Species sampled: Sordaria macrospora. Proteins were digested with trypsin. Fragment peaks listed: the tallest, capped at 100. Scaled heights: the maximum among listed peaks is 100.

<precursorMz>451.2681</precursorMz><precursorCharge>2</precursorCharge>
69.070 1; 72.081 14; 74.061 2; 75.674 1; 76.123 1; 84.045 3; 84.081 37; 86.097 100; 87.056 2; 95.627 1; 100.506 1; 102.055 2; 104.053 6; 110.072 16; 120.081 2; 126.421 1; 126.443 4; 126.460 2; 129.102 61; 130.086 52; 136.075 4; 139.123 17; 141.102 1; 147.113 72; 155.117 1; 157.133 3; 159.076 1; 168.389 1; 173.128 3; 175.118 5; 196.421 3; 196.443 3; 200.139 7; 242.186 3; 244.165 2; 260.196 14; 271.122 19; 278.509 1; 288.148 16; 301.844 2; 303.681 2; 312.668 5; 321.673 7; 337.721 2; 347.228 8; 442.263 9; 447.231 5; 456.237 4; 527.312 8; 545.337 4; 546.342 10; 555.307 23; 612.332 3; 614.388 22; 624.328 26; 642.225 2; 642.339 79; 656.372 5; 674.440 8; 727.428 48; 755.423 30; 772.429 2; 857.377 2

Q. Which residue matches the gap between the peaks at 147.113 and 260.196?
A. Spacing 113.083 -> leucine or isoleucine (L/I), residue mass 113.084.

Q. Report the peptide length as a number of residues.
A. A total of 8 residues.

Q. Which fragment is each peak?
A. 147.113 -> y(1)+; 260.196 -> y(2)+; 347.228 -> y(3)+; 614.388 -> y(6)+; 288.148 -> b(2)+; 456.237 -> b(4)+; 555.307 -> b(5)+; 642.339 -> b(6)+; 321.673 -> b(6)++; 755.423 -> b(7)+; 129.102 -> y(1)-H2O+; 130.086 -> y(1)-NH3+; 242.186 -> y(2)-H2O+; 271.122 -> b(2)-NH3+; 624.328 -> b(6)-H2O+; 312.668 -> b(6)-H2O++; 527.312 -> a(5)+; 727.428 -> a(7)+; 442.263 -> prec-H2O++; 72.081 -> imm(V); 84.081 -> imm(K-NH3); 86.097 -> imm(L/I); 104.053 -> imm(M)

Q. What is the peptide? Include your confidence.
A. MRPAVSIK (confidence 99%)

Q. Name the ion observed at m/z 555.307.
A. You are looking at b(5)+ at m/z 555.307, which corresponds to the first 5 residues (MRPAV), charge 1+.

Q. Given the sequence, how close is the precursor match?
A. The m/z calculates to 451.2680, so the error is +0.2 ppm.